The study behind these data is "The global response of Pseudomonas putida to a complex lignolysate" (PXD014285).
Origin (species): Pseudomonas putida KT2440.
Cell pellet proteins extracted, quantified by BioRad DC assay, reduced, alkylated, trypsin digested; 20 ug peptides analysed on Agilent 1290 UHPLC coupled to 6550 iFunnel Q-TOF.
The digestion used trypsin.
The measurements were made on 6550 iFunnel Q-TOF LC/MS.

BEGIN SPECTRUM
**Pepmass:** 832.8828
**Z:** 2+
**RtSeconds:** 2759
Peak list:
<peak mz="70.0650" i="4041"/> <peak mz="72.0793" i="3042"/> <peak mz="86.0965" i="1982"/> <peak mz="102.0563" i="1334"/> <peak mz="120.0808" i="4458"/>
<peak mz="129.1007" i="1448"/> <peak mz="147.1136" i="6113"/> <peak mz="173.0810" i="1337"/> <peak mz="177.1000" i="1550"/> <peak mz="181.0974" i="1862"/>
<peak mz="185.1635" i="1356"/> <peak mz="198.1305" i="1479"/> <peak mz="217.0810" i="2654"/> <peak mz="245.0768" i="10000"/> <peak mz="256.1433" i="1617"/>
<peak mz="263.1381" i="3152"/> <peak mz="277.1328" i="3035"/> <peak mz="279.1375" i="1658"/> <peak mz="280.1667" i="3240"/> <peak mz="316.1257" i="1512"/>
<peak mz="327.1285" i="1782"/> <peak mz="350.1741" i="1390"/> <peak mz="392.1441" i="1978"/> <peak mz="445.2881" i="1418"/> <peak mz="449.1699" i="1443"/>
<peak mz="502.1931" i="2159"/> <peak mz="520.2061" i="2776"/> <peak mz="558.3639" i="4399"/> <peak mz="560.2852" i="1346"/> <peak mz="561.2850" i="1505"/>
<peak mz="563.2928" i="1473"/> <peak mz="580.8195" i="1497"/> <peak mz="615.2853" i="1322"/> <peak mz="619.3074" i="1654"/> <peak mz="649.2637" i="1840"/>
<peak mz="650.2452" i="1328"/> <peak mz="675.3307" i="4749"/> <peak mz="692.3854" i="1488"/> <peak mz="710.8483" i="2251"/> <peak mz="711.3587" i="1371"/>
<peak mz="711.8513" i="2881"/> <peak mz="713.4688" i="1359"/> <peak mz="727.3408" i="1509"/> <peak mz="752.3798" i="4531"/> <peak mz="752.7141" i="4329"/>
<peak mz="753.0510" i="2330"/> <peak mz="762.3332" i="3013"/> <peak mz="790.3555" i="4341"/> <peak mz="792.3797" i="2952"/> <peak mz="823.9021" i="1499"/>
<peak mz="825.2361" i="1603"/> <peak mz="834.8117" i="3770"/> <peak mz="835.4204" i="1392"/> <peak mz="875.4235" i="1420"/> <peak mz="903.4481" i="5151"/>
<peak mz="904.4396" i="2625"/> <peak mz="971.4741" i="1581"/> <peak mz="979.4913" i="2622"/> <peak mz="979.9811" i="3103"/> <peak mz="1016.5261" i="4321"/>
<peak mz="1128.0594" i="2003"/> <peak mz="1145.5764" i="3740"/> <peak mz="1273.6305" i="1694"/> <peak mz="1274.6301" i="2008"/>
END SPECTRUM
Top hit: DEFGAELLDGGPWMK
Match confidence: 0.99
Not ruled out: none close
Modifications: none
Elemental formula: C75H109N17O24S
Mass error: -2.5 ppm
Share of listed intensity explained: 46%
Bond coverage: 10 of 14
Stretches of unproven order: D1-E2, P12-M14
Explained peaks: b2+ 245.0768, y1+ 147.1136, y8+ 903.4481, y6+ 675.3307, imm(F) 120.0808, y7+ 790.3555, y9+ 1016.5261, imm(P) 70.0650, y10+ 1145.5764, b7+ 762.3332, b5+ 520.2061, a2+ 217.0810, y13++ 710.8483, b5-H2O+ 502.1931, y12+ isotope 1274.6301, imm(L/I) 86.0965, b3+ 392.1441, internal-DGGP 327.1285, y12+ 1273.6305, y4+ 561.2850, b4+ 449.1699, b8+ 875.4235, imm(E) 102.0563